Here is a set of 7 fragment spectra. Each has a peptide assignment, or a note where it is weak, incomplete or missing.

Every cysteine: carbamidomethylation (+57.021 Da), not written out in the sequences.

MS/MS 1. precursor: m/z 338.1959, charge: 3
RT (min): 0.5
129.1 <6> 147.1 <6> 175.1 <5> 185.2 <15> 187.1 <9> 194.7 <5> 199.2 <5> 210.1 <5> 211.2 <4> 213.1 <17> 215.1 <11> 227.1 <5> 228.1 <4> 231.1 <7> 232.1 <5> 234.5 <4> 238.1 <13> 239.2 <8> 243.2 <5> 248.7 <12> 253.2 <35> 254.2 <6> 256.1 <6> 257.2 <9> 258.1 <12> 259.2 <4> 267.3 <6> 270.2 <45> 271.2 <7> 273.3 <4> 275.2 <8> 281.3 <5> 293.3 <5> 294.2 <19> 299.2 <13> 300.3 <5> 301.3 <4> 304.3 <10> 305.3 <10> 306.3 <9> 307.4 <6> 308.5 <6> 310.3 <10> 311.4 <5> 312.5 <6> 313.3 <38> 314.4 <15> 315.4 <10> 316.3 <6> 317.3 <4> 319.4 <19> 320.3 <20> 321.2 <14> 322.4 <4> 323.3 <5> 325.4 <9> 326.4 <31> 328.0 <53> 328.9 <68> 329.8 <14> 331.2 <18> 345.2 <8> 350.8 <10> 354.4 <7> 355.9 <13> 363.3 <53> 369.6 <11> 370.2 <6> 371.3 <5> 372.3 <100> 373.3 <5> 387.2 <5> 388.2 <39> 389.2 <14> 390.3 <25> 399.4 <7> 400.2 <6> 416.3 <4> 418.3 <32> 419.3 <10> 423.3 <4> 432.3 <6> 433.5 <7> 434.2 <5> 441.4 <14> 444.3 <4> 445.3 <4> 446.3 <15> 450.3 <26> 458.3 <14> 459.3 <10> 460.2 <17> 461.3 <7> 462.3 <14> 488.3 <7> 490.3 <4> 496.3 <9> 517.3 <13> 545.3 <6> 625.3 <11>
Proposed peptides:
* LRPEELQK - 95%
Calculated monoisotopic mass: 1011.5713 Da | Cleavages seen: 6 of 7
Ions assigned:
147.1,y1
275.2,y2
388.2,y3
517.3,y4
372.3,y6++
450.3,y7++
270.2,b2
496.3,b4
248.7,b4++
625.3,b5
313.3,b5++
257.2,y2-H2O
253.2,b2-NH3
389.2,y3 13C

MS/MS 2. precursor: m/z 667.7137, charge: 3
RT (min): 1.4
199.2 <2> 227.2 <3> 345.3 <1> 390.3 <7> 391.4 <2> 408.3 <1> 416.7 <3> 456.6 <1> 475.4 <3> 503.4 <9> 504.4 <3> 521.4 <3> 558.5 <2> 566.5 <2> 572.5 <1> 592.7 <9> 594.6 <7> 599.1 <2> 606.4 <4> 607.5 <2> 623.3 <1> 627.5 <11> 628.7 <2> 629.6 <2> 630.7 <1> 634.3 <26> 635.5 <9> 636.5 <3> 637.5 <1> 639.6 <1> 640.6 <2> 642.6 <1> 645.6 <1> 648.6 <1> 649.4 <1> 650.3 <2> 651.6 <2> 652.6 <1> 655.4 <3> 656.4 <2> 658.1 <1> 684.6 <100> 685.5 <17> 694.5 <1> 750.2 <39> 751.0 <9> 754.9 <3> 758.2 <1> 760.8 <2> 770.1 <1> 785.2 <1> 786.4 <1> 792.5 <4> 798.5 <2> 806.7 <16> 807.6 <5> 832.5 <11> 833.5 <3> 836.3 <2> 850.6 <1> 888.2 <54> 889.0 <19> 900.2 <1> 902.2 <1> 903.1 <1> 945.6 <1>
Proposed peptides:
* LIYLMPPYIIRPDQLR - 90%
Calculated monoisotopic mass: 2000.1281 Da | Cleavages seen: 4 of 15
Ions assigned:
684.6,y11++
750.2,y12++
806.7,y13++
888.2,y14++
592.7,y14+++
227.2,b2
390.3,b3
503.4,b4
634.3,b5
475.4,a4
606.4,a5
391.4,b3 13C
504.4,b4 13C
635.5,b5 13C

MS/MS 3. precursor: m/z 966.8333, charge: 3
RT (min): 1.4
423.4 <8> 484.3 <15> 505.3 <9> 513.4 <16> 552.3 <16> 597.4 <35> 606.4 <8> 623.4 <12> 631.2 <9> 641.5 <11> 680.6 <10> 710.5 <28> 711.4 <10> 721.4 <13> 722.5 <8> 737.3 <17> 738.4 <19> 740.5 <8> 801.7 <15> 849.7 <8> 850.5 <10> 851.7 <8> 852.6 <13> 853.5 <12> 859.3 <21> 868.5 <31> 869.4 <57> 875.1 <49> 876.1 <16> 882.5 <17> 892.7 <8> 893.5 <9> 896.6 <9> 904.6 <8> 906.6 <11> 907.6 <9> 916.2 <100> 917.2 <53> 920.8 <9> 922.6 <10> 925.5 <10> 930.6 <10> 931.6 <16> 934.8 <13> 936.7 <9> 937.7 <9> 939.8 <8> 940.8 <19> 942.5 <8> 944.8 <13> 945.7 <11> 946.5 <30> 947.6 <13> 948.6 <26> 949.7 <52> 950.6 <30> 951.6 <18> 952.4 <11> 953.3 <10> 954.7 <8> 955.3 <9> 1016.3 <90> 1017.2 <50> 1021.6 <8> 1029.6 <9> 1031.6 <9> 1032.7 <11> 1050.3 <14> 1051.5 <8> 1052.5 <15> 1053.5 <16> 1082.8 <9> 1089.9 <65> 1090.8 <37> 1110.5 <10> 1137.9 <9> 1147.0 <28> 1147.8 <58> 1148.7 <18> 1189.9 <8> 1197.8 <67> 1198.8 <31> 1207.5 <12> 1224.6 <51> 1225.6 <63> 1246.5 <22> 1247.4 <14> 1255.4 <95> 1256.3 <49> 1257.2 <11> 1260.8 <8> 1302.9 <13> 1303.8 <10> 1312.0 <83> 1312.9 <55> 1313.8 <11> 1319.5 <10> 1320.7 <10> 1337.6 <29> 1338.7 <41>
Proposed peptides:
* YLLDTDFTVNDELVQTGYAVKPIAGR - 99%
Calculated monoisotopic mass: 2897.4811 Da | Cleavages seen: 15 of 25
Ions assigned:
513.4,y5
641.5,y6
740.5,y7
1031.6,y10
1260.8,y12
680.6,y13++
801.7,y15++
859.3,y16++
916.2,y17++
1016.3,y19++
1089.9,y20++
1147.0,y21++
1197.8,y22++
1255.4,y23++
1312.0,y24++
505.3,b4
606.4,b5
721.4,b6
868.5,b7
934.8,b16++
623.4,y6-H2O
875.1,y24+++ or b15-H2O++

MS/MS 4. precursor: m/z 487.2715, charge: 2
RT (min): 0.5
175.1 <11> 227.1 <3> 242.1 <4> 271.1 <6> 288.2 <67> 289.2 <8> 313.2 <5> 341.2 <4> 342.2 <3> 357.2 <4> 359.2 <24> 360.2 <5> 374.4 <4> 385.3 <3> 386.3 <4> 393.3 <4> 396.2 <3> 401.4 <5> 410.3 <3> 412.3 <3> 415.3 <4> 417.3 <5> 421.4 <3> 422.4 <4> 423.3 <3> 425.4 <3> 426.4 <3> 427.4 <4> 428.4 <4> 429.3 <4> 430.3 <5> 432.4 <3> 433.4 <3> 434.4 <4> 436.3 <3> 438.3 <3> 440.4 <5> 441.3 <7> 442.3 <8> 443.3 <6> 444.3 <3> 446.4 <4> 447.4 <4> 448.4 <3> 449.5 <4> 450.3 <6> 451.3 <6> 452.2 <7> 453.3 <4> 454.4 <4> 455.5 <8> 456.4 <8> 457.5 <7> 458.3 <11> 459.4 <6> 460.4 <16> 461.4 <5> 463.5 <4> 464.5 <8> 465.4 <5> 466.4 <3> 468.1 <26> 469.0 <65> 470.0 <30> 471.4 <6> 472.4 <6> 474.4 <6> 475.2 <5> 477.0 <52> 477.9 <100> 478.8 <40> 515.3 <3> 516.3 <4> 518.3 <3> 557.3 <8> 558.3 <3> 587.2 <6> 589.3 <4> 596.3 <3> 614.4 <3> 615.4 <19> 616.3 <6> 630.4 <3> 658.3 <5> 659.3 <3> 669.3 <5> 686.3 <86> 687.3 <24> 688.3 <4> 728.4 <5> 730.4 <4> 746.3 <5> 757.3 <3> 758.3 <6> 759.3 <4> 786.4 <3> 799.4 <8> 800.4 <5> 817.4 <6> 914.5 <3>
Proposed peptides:
* RSDVVEIR - 98%
Calculated monoisotopic mass: 972.5352 Da | Cleavages seen: 7 of 7
Ions assigned:
175.1,y1
288.2,y2
417.3,y3
516.3,y4
615.4,y5
730.4,y6
817.4,y7
359.2,b3
458.3,b4
557.3,b5
686.3,b6
799.4,b7
271.1,y2-NH3
227.1,b2-NH3
341.2,b3-H2O
669.3,b6-NH3
477.9,precursor-H2O++
360.2,b3 13C
558.3,b5 13C
616.3,y5 13C
687.3,b6 13C

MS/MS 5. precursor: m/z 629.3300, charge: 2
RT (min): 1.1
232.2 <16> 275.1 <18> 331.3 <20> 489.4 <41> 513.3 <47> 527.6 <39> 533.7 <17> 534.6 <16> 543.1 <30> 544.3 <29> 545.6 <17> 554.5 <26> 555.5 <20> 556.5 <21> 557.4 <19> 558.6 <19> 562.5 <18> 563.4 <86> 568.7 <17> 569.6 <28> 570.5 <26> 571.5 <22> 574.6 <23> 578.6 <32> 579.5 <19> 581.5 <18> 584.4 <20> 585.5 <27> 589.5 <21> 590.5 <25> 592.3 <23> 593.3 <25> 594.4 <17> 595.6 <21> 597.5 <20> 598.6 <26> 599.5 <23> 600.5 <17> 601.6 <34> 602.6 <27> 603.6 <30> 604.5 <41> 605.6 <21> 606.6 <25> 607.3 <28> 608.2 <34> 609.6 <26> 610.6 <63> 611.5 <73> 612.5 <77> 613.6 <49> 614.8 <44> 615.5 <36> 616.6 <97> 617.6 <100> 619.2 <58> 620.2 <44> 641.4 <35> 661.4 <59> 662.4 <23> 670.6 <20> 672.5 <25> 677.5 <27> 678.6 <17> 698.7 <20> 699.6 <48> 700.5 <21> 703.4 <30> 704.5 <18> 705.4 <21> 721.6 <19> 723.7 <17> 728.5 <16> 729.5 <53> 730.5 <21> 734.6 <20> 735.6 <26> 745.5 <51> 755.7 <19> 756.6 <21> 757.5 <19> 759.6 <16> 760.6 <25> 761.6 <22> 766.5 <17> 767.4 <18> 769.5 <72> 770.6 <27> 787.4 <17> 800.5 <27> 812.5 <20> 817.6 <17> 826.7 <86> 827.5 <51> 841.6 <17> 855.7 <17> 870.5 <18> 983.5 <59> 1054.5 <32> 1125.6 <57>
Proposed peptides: no peptide assigned

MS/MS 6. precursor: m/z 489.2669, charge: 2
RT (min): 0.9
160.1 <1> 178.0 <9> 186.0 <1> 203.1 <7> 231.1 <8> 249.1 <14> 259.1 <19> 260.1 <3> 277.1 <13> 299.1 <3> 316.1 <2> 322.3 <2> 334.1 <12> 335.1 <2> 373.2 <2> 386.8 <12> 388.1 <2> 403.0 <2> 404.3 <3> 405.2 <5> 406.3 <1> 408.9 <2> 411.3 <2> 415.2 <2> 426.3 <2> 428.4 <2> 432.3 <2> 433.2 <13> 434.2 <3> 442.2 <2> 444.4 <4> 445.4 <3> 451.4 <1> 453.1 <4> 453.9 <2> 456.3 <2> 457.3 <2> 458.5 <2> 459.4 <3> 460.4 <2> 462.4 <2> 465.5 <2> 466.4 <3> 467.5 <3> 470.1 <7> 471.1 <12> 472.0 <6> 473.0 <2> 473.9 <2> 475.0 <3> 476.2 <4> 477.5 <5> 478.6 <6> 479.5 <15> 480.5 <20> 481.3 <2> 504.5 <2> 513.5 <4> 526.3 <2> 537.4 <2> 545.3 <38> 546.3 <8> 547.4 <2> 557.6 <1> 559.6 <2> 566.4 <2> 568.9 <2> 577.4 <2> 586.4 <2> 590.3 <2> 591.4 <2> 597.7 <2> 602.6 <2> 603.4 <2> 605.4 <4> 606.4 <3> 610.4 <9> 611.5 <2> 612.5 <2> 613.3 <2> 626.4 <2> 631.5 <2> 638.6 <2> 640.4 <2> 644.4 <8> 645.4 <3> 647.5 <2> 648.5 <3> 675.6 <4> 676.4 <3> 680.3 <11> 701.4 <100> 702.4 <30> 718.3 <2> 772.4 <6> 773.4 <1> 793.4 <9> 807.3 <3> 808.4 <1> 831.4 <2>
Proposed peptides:
* YIQPTDIK - 35%
* none of these - 65%
Ions assigned:
476.2,y4
701.4,y6
277.1,b2
405.2,b3
603.4,b5
259.1,b2-H2O
249.1,a2
480.5,precursor-H2O++
406.3,b3 13C
702.4,y6 13C

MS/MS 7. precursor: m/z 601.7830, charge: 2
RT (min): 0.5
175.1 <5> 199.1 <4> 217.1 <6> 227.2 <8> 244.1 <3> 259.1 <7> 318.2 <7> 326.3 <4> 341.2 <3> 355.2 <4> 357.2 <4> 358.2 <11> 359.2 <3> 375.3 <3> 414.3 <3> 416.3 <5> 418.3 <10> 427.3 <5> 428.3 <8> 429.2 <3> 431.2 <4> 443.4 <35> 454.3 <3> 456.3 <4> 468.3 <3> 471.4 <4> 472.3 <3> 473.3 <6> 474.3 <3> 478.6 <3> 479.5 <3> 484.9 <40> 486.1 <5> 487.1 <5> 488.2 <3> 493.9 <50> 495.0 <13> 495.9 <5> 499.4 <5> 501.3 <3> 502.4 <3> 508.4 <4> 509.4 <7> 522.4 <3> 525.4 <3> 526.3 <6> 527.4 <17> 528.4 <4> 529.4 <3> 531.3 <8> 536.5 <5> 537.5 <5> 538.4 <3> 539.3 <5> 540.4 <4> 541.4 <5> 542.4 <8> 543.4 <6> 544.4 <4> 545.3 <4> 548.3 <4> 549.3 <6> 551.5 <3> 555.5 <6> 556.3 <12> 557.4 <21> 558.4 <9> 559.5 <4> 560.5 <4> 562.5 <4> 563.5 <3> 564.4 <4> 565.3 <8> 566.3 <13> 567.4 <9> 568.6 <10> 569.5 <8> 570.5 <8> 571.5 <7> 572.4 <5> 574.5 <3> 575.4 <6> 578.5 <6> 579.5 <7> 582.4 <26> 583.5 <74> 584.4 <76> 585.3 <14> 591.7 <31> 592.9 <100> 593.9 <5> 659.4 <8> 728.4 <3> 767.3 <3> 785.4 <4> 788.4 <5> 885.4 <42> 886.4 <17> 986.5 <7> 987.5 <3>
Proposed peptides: no confident match

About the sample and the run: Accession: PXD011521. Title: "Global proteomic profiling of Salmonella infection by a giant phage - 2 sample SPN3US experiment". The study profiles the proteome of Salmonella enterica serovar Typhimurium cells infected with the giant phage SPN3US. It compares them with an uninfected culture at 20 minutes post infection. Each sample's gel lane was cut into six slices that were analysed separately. Digestion: trypsin. Recorded on LTQ Orbitrap Velos. Fragments were measured at unit resolution, so match them within 0.5 m/z.